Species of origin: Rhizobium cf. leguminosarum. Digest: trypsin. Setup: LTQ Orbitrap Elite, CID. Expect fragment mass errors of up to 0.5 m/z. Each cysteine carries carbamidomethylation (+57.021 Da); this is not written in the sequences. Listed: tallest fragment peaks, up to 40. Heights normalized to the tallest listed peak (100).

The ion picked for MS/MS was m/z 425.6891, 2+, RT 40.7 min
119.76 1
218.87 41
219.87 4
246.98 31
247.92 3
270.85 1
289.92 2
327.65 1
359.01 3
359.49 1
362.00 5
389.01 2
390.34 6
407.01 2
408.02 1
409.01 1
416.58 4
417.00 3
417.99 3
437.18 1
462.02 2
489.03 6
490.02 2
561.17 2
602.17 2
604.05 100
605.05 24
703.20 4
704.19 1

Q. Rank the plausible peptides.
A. FVDAFHD
Estimated probability: 0.99
Lower-ranked matches: none

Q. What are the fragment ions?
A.
- a2, 218.87
- b2, 246.98
- b6++, 359.01
- b3, 362.00
- parent-H2O++, 416.58
- y3, 417.99
- y4, 489.03
- y4 isotope, 490.02
- y5, 604.05
- y5 isotope, 605.05
- y6, 703.20
- y6 isotope, 704.19

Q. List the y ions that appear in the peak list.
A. y3, y4, y5 and y6.